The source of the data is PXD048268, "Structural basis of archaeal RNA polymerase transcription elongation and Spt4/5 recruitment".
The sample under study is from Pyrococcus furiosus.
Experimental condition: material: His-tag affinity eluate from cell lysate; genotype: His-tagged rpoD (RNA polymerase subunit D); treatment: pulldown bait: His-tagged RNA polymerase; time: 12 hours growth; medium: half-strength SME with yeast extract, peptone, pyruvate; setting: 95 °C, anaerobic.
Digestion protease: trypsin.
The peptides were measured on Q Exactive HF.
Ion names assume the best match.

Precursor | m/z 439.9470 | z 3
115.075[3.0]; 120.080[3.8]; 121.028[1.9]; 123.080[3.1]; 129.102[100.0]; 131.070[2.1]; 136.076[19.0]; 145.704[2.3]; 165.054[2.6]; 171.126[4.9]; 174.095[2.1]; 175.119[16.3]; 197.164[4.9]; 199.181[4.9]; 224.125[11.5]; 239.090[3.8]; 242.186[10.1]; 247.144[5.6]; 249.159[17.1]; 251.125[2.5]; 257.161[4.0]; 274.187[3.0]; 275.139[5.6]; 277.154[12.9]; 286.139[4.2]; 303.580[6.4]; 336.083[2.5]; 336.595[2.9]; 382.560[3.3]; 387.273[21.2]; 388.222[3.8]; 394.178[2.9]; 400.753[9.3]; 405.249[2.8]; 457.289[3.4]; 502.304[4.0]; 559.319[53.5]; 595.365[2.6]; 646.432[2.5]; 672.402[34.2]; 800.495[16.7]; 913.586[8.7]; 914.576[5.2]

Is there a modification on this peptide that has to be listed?
No reportable modification.

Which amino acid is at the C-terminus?
Arginine (R).

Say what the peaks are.
559.319	y5
672.402	y6
387.273	y3
136.076	immonium Y
249.159	internal YL-CO
800.495	y7
175.119	y1
277.154	internal YL
242.186	internal LK
400.753	y7++
913.586	y8
275.139	b2-NH3
286.139	internal IGD
502.304	y4
257.161	y2-NH3
388.222	b3-NH3
457.289	y8++
274.187	y2
405.249	b3
595.365	y10++
646.432	b5

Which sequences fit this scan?
KYLLKIGDLVR
Confidence: firm

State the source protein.
DNA-directed RNA polymerase subunit Rpo7 (rpo7, Q8U439), residues 133 to 143.

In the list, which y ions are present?
y1, y2, y3, y4, y5, y6, y7, y8 and y10.

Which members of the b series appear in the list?
b3 and b5.